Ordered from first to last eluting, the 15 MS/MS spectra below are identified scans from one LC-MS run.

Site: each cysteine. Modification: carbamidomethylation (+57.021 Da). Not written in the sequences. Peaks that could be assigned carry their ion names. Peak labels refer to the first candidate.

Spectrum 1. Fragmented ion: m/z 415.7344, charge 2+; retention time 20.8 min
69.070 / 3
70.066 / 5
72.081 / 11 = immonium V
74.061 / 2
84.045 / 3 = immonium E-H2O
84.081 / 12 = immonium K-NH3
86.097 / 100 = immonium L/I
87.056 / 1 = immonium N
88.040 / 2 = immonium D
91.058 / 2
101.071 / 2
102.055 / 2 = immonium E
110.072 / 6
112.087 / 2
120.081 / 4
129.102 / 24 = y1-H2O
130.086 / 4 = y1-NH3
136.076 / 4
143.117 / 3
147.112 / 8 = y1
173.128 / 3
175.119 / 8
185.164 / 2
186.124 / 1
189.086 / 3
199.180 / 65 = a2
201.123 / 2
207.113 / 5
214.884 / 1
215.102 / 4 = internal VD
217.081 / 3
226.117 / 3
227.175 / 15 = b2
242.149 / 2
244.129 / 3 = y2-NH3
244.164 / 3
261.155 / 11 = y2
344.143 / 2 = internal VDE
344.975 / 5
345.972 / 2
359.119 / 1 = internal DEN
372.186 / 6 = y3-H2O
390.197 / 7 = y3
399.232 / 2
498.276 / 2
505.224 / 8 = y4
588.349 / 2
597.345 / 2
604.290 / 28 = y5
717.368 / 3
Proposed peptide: IIVDENK
Conf.: almost certain
Residues whose order the peaks leave open: none

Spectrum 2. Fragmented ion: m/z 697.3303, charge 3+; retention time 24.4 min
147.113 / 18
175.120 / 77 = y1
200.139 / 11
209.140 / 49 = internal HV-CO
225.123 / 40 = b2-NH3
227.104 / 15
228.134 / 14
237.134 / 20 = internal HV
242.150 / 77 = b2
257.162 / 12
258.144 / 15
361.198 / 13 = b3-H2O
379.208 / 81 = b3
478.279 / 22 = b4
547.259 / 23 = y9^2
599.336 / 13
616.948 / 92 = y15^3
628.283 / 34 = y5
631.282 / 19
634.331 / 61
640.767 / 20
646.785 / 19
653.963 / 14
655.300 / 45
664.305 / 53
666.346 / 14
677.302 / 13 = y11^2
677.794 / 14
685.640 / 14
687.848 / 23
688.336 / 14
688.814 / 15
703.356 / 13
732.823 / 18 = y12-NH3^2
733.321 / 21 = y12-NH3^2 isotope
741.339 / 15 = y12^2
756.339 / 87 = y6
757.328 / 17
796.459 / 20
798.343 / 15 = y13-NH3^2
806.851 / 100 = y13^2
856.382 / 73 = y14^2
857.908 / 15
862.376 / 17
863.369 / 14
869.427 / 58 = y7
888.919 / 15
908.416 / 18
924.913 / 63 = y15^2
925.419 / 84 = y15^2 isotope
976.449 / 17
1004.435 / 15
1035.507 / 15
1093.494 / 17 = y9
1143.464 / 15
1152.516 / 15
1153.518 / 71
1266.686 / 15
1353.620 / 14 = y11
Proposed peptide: LQHVMQMESHIQNHSDR
Conf.: almost certain
Residues whose order the peaks leave open: L1-Q2, M7-E8, S9-H10, N13-D16

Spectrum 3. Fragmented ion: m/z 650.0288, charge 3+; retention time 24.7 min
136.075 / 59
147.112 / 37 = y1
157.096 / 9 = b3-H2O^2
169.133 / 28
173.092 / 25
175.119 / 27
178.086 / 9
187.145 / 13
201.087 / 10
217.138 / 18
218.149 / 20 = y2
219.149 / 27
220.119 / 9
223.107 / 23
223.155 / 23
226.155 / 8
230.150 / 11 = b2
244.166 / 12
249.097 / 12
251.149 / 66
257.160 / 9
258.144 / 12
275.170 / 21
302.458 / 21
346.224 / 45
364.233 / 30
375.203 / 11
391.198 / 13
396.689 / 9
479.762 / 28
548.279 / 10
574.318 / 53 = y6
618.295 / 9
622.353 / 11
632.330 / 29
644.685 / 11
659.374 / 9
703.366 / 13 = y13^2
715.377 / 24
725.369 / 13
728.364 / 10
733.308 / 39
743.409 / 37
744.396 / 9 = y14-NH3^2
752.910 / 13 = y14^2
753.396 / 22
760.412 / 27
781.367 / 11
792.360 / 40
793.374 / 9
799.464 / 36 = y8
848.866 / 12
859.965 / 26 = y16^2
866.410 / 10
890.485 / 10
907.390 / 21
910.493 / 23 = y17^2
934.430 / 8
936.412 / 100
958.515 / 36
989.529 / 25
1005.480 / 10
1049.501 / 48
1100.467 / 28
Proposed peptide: KTTIVSKDEFPKPGTTAK
Conf.: highly likely
Residues whose order the peaks leave open: T3-I4, S6-F10, P11-K12, P13-T16

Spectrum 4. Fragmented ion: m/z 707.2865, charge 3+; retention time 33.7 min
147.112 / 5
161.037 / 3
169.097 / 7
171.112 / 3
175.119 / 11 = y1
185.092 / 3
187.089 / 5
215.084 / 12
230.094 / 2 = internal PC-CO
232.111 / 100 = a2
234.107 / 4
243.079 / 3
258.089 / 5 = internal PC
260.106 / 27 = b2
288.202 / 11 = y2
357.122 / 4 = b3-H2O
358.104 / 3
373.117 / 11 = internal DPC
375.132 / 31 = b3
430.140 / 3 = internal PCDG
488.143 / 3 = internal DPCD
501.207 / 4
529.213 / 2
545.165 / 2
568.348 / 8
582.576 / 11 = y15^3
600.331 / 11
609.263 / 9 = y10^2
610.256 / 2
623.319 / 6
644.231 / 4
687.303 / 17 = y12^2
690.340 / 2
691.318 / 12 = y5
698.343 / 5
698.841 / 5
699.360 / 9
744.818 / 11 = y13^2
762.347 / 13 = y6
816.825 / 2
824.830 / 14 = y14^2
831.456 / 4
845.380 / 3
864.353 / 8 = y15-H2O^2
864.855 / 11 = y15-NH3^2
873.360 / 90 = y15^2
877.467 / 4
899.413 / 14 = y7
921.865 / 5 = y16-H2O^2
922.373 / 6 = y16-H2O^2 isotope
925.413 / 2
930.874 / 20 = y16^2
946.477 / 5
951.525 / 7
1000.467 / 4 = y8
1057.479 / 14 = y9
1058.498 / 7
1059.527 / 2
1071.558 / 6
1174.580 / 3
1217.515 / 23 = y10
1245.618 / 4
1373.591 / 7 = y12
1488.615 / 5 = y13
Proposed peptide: CVDPCDGVCGTHANCELR
Conf.: almost certain
Residues whose order the peaks leave open: C1-V2, G7-V8, N14-E16

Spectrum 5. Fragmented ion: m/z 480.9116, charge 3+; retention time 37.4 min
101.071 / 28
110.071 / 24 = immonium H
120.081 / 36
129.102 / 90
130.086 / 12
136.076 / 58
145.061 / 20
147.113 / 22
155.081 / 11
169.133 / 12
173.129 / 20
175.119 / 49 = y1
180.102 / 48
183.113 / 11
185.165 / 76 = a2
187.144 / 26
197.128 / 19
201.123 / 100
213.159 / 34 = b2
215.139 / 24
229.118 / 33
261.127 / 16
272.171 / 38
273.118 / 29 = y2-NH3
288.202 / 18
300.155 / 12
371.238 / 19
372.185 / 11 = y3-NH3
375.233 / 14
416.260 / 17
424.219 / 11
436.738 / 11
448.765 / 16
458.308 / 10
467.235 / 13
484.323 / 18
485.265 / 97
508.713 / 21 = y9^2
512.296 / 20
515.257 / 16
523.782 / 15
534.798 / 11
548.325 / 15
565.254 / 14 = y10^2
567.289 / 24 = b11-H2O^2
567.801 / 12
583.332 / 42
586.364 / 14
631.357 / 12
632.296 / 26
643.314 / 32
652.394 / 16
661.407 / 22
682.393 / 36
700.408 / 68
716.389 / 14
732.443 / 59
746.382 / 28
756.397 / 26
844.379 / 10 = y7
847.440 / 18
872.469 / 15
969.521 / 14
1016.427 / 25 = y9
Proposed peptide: VIVIGDACSHVDR
Conf.: highly likely
Residues whose order the peaks leave open: V1-I2, G5-D6, A7-D12

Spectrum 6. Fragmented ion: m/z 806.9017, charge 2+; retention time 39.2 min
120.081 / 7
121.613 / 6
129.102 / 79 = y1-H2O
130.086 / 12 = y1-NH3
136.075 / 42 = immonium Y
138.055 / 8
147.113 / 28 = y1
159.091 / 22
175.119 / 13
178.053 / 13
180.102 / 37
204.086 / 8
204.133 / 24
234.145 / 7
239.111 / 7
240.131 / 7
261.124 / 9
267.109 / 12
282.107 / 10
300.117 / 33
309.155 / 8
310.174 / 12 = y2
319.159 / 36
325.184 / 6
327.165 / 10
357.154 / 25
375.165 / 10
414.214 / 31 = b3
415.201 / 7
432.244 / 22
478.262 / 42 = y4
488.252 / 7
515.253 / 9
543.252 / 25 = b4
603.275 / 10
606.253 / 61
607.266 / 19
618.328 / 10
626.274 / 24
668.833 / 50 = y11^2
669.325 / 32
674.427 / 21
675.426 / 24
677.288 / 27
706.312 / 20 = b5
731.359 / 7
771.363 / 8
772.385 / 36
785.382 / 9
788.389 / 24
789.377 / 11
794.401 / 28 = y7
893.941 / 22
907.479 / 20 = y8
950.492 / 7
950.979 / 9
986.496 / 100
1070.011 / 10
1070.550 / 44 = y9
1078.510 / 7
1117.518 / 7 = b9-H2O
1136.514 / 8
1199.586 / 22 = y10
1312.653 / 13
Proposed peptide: YLHEYITSQPAYK
Conf.: almost certain
Residues whose order the peaks leave open: Y1-L2, T7-Q9, P10-A11

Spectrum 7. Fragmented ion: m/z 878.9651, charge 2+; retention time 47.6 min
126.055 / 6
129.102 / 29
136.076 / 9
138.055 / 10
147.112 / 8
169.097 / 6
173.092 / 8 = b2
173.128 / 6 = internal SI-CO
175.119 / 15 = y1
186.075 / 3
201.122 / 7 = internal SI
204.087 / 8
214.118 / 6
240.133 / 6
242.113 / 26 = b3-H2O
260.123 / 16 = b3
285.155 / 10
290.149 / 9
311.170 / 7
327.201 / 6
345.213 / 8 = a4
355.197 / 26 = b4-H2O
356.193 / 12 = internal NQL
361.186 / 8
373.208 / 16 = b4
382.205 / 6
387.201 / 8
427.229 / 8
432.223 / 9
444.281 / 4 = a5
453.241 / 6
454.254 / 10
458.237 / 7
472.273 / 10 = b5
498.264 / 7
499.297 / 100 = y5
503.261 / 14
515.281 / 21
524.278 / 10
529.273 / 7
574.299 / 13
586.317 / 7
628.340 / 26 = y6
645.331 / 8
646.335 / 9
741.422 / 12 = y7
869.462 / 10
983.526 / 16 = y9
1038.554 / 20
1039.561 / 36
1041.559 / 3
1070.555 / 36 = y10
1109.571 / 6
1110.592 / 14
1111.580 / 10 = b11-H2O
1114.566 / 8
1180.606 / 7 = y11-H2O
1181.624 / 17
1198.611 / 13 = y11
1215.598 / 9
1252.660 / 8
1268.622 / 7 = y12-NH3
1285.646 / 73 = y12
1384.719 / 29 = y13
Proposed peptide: TASIVSQSNQLEPGAVR
Conf.: almost certain
Residues whose order the peaks leave open: T1-A2, N9-Q10, P13-V16
Another precursor seems to contribute: FAAAAAAAAPAAAAAAPAAEK/2 at m/z 877.47, with y1 147.11, b3 290.15, b4 361.19, b5 432.22, b6 503.26, y5 515.28, b7 574.30, y6 586.32, b8 645.33, y12 1038.55

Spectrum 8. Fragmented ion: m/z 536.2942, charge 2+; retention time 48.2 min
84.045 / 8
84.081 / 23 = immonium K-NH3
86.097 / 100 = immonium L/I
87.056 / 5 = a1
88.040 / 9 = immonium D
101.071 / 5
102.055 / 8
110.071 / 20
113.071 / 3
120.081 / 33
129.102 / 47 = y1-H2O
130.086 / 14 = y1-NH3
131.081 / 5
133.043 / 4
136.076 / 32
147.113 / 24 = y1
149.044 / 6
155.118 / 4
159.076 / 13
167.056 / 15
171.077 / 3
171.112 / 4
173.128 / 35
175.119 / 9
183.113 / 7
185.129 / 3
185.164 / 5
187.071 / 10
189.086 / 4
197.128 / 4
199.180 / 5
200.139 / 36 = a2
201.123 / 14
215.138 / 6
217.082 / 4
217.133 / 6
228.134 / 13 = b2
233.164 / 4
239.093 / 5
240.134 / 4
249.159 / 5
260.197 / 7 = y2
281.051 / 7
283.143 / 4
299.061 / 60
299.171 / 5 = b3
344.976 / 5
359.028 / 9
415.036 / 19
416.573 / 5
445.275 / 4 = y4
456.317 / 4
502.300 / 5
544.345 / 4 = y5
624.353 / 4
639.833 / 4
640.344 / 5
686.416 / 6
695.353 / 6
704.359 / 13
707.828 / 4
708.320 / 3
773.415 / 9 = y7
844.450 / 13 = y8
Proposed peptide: NLANDVANLK
Conf.: almost certain
Residues whose order the peaks leave open: N1-L2, N4-D5, A7-N8

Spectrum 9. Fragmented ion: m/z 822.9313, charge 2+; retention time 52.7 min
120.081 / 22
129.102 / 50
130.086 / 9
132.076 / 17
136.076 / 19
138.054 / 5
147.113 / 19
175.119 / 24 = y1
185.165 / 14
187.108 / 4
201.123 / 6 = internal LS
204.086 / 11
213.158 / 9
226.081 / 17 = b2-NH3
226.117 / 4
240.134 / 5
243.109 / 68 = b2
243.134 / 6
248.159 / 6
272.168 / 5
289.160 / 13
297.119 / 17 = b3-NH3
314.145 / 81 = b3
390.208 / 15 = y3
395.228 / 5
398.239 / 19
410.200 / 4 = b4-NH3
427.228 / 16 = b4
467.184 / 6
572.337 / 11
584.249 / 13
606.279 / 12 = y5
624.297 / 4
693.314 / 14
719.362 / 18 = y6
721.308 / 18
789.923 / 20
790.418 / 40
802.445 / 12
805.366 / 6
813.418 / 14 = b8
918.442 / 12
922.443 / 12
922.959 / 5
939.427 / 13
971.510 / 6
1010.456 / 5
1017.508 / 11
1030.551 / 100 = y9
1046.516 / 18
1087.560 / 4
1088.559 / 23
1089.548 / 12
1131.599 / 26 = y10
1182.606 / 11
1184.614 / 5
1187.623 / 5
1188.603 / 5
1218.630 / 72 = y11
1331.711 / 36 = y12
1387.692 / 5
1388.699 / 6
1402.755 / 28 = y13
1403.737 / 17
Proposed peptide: NQALSTPTIITDQSR
Conf.: almost certain
Residues whose order the peaks leave open: N1-Q2, P7-T8, T11-D12, Q13-S14

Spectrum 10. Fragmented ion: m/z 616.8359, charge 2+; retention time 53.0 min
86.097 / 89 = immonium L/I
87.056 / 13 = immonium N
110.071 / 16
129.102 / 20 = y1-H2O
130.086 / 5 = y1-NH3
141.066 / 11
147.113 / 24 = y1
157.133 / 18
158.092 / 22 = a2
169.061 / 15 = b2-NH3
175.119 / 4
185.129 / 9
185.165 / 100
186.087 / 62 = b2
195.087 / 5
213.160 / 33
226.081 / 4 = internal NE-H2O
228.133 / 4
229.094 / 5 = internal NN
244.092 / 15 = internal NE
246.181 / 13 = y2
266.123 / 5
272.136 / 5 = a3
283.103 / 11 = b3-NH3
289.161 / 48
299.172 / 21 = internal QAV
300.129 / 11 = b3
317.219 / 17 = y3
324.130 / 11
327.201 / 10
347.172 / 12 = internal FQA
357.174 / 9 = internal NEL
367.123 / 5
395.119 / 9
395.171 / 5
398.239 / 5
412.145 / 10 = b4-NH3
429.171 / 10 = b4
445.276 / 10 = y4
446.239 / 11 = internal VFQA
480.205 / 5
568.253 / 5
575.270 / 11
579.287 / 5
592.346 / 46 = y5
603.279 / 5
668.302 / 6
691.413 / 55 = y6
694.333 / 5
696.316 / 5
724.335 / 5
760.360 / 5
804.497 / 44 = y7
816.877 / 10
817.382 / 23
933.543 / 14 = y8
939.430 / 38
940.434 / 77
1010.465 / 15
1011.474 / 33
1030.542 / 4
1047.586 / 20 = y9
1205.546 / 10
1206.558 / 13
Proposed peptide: ANNELVFQAVK
Conf.: almost certain
Residues whose order the peaks leave open: A1-N2
Another precursor seems to contribute: VLNAIEGHAPFQYDNR/3 at m/z 615.31, with y1 175.12, b2 213.16, y2 289.16, b3 327.20, b4 398.24, y7 939.43, y8 1010.47

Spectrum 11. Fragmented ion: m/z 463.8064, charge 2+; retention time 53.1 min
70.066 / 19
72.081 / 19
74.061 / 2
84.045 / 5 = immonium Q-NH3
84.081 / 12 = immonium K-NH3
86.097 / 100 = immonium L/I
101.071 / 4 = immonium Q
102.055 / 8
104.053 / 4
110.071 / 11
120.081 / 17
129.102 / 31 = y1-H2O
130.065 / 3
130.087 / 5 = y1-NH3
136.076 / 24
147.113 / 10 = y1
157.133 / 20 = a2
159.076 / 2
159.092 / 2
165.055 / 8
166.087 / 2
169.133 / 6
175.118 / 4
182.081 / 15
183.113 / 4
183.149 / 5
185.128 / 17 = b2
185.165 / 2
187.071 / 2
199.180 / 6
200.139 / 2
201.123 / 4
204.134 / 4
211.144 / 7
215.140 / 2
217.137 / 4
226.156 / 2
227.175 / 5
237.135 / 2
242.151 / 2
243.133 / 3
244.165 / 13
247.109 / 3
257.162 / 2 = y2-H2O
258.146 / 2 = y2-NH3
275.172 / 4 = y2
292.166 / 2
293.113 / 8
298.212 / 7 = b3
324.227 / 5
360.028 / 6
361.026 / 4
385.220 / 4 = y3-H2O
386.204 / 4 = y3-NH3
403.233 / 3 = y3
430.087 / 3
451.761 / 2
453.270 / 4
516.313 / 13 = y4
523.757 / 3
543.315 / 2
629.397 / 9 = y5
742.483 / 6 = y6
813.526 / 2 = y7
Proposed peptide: LALLIQQK
Conf.: almost certain
Residues whose order the peaks leave open: none

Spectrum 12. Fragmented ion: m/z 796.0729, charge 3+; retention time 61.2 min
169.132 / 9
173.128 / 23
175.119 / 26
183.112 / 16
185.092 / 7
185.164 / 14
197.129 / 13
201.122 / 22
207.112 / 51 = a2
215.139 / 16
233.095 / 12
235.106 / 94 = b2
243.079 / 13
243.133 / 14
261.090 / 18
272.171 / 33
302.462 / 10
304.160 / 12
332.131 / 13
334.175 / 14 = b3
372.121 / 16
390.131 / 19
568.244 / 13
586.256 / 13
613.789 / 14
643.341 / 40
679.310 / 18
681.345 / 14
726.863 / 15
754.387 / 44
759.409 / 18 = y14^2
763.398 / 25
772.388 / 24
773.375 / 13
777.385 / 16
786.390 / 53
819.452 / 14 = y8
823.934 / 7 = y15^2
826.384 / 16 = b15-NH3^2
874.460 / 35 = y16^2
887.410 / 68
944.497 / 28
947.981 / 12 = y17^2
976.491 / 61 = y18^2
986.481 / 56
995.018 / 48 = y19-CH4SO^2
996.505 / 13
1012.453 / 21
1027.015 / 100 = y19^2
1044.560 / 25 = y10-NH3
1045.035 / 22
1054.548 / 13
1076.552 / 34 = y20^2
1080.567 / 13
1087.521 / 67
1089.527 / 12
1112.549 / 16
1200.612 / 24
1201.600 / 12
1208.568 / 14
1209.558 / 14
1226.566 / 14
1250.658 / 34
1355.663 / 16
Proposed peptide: YAVTGM(ox)TESVRNELTSLNSGIK
Conf.: highly likely
Residues whose order the peaks leave open: Y1-A2, S9-L14, T15-K22
Another precursor seems to contribute: EMELTVDEPIEER/2 at m/z 795.37, with y1 175.12, b2 261.09, y2 304.16, b3 390.13, y5 643.34, y7 887.41, y8 986.48, y9 1087.52, y10 1200.61

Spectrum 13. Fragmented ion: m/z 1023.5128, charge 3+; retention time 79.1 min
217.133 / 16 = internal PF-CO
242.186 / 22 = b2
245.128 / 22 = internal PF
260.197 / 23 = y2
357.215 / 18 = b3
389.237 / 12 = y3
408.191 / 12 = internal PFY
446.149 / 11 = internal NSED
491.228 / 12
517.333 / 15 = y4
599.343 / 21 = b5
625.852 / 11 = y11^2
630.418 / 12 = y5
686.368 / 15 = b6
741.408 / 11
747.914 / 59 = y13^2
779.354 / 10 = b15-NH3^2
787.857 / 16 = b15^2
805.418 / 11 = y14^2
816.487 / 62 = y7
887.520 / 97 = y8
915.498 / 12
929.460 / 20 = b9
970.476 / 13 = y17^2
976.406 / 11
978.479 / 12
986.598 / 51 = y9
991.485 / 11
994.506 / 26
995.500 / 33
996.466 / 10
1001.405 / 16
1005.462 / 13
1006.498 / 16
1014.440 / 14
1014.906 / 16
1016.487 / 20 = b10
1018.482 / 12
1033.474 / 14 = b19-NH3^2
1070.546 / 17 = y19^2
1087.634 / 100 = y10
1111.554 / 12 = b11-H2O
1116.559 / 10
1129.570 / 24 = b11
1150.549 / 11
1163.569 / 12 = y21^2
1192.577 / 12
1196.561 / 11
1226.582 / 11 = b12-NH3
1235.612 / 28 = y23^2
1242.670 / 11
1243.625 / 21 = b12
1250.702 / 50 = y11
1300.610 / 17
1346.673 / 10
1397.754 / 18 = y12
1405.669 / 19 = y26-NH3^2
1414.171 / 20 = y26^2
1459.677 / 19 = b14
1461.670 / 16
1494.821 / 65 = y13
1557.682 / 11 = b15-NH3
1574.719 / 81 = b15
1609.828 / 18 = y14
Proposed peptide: IKDLESGGESINSEDPFYTVAGEIKELK
Conf.: almost certain
Residues whose order the peaks leave open: I1-K2, L4-E5, G8-E9, S13-E14, G22-E23, L27-K28

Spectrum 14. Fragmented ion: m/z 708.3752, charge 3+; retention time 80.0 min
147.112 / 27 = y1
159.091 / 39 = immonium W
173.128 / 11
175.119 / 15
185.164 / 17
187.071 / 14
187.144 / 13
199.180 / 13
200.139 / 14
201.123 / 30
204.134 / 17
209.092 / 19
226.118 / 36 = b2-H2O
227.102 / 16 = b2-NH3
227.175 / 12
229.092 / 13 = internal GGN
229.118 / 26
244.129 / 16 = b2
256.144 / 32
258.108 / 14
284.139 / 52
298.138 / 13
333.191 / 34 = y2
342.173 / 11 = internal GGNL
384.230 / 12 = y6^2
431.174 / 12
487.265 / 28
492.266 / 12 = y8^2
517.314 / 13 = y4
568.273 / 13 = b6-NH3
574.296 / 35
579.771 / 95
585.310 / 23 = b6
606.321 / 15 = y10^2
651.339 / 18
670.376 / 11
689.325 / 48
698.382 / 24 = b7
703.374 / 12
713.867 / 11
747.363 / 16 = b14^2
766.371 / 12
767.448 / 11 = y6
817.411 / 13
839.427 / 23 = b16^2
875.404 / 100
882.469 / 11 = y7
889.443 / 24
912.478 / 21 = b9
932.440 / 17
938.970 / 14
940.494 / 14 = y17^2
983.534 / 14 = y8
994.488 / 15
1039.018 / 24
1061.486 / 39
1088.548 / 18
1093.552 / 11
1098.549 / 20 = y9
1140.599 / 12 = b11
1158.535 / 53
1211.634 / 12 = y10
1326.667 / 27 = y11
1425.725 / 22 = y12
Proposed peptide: DKGGNLIVDLDTDHLAIWK
Conf.: almost certain
Residues whose order the peaks leave open: D1-K2, G3-L6
Another precursor seems to contribute: AGEPWWDSPWGK/2 at m/z 708.32, with y2 204.13, b3 258.11, y4 487.27, y5 574.30, y6 689.33, y7 875.40, y8 1061.49, y9 1158.54

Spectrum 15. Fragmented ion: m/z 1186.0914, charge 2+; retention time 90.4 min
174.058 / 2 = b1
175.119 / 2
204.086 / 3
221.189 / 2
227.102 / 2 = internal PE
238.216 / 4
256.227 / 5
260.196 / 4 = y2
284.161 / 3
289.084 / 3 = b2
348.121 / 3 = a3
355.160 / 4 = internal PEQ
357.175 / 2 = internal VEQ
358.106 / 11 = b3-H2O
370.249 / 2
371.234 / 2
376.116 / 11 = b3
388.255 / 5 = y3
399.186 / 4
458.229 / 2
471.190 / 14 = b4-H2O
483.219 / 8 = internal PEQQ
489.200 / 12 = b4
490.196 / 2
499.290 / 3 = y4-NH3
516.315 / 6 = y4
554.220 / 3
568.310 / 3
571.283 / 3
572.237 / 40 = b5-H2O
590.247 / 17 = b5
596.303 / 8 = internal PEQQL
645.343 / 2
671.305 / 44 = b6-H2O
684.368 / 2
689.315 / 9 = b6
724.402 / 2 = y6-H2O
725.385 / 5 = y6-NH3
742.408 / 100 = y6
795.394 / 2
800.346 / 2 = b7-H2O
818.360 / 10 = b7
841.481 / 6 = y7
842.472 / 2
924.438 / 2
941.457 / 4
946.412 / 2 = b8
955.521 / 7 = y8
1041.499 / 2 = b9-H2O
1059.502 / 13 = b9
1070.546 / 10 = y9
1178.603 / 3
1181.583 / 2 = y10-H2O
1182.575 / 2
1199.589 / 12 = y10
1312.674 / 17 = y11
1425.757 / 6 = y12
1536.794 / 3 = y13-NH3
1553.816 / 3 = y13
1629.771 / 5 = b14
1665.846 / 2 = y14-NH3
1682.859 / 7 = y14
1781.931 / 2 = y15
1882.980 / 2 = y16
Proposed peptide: (ac)-MDSLTVEQILEDNVPEQQLK
Conf.: almost certain
Residues whose order the peaks leave open: P15-E16, L19-K20

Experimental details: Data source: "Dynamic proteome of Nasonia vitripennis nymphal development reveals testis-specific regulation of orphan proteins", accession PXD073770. Species: Nasonia vitripennis. Proteins were subjected to digestion with trypsin. Spectra from Q Exactive HF.